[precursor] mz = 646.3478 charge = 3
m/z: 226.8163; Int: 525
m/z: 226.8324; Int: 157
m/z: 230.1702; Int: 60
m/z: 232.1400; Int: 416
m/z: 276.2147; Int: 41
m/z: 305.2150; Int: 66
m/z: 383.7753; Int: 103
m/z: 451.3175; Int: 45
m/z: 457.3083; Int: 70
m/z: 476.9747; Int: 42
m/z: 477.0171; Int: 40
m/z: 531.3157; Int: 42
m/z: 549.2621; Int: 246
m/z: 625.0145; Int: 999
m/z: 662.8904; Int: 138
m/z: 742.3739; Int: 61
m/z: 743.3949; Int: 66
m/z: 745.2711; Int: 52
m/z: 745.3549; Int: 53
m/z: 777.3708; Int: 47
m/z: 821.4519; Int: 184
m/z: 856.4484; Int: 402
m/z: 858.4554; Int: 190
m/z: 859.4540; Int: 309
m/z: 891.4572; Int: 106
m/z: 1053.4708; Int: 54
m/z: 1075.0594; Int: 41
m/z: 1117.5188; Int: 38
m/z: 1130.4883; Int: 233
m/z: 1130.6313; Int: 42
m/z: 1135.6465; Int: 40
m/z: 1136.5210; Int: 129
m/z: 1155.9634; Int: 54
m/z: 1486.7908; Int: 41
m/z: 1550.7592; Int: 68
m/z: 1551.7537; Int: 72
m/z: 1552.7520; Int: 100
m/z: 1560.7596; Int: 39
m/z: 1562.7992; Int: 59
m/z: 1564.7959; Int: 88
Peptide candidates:
* [+304.2071]-M[+15.9949]K[+304.2071]FELDTTDGR	0.90
Modified residues: a TMTpro tag on the N-terminus, oxidation on M1 and a TMTpro tag on K2; Theoretical neutral mass: 1936.0221 Da; Precursor error: -0.3 ppm; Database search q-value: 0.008; Order taken from the database: K2-E4, L5-D6, T7-D9, G10-R11
Assigned peaks:
232.14: y2
549.26: y5
777.37: y7
743.39: y10(2+)
625.01: prec-CH4SO(3+)
305.22: whole tag

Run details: Digestion was done with trypsin. Data acquired on Orbitrap Fusion Lumos.